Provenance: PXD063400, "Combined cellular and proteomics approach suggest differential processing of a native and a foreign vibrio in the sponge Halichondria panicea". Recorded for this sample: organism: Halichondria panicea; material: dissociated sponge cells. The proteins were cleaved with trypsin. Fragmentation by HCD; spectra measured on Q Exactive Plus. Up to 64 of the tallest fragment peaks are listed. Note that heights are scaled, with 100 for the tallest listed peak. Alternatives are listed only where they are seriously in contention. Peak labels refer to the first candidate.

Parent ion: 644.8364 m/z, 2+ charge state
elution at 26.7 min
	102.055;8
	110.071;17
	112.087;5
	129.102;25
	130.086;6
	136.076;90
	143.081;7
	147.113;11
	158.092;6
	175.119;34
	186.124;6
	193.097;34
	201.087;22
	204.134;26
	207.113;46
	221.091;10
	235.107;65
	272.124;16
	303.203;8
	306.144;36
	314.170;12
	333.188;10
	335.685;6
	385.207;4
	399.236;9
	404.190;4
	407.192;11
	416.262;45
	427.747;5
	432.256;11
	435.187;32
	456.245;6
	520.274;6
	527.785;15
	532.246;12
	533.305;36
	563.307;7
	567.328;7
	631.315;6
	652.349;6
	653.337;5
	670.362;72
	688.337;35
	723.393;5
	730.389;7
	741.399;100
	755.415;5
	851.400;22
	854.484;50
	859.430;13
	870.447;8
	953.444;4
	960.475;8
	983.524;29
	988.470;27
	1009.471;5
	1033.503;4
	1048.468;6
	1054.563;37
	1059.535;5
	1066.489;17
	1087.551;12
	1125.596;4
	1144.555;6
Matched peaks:
102.06: imm(E)
110.07: imm(H)
112.09: imm(R-17)
136.08: imm(Y)
143.08: int AA
158.09: y1-17
175.12: y1
201.09: int AE
207.11: a2
235.11: b2
272.12: int AAE
306.14: b3
314.17: int AEI
333.19: y3
335.69: y6(2+)
385.21: int AAEI
407.19: a4
427.75: y8(2+)
432.26: y4
435.19: b4
527.79: y10(2+)
533.31: y5
563.31: y11(2+)
652.35: y6-18
653.34: y6-17
670.36: y6
723.39: y7-18
741.40: y7
854.48: y8
983.52: y9
1054.56: y10
1125.60: y11
Best hit: YAAEIAHTVSAR, very strong
Mods: none
Chemical formula: C56H89N17O18
Cleavages seen: 10 of 11
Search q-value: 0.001